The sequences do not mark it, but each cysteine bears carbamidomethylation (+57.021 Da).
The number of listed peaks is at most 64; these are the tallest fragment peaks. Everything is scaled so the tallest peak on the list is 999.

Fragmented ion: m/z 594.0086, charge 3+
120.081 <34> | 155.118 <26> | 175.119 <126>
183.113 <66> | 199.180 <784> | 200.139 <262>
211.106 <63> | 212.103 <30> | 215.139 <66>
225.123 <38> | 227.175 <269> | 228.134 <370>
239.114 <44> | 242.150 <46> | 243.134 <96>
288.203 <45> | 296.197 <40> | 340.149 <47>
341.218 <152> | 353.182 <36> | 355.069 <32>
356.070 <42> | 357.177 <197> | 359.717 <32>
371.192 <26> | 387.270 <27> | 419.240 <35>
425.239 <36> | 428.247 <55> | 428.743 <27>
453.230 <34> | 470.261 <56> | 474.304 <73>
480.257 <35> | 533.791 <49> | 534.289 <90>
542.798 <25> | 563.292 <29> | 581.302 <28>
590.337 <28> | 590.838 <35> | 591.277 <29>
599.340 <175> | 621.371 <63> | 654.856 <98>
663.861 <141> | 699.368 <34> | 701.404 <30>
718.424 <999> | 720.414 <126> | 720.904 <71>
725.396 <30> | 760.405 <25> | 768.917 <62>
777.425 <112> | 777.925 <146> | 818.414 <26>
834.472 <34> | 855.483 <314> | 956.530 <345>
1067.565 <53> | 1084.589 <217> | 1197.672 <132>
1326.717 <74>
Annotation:
* 718.424 = y(6)
* 199.180 = a(2)
* 228.134 = internal-LN
* 956.530 = y(8)
* 855.483 = y(7)
* 227.175 = b(2)
* 200.139 = internal-LN-CO
* 1084.589 = y(9)
* 357.177 = internal-NLE
* 599.340 = y(10) 2+
* 341.218 = b(3)
* 777.925 = y(13) 2+ isotope
* 663.861 = y(11) 2+
* 1197.672 = y(10)
* 175.119 = y(1)
* 777.425 = y(13) 2+
* 654.856 = y(11)-H2O 2+
* 243.134 = internal-LE
* 534.289 = y(9)-NH3 2+
* 1326.717 = y(11)
* 474.304 = y(4)
* 215.139 = internal-LE-CO
* 621.371 = y(5)
* 768.917 = y(13)-NH3 2+
* 470.261 = internal-LNLE
* 428.247 = y(7) 2+
* 1067.565 = y(9)-NH3
* 533.791 = y(9)-H2O 2+
* 242.150 = internal-LQ
* 288.203 = y(2)
* 239.114 = internal-TH
* 225.123 = internal-LE-H2O
* 353.182 = internal-ELQ-H2O
* 480.257 = internal-LQTH
* 590.838 = y(10)-H2O 2+ isotope
* 419.240 = y(7)-H2O 2+
* 120.081 = imm. F
* 359.717 = y(6) 2+
* 701.404 = y(6)-NH3
* 590.337 = y(10)-H2O 2+
* 428.743 = y(7) 2+ isotope
* 387.270 = y(3)
* 371.192 = internal-ELQ
* 542.798 = y(9) 2+
Interpretation: LLNLELQTHPFSVLR
Confidence: 99%
Chemical formula: C82H134N22O22
Intensity explained: 88%
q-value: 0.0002
Precursor neutral mass: 1779.004 Da
Order taken from the database: none

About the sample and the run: The sample comes from Mycobacterium tuberculosis TBR27. enzyme=trypsin. Acquisition instrument: Q Exactive.